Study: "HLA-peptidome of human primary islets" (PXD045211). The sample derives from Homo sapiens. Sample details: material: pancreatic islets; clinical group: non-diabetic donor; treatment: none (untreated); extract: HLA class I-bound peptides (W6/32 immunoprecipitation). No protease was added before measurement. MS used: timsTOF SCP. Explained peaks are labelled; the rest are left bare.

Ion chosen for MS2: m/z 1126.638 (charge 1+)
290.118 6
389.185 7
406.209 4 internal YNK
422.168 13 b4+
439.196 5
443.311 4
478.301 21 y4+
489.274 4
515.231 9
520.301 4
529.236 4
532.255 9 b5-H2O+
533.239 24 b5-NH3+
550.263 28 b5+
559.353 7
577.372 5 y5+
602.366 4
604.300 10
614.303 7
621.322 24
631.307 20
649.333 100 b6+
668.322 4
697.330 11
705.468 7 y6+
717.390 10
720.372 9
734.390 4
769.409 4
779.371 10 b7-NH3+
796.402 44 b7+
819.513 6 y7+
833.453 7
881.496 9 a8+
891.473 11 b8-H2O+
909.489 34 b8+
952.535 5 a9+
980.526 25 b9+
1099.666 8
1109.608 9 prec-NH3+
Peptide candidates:
1. GSYNKVFLAK, 0.99
Mods: none
Bonds covered: 7 of 9
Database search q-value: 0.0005
Protein: 26S proteasome non-ATPase regulatory subunit 8 (PSMD8, P48556)
Position in protein: 239-248
Organism: Homo sapiens
Neutral mass: 1125.631 Da
Residues whose order the peaks leave open: G1-Y3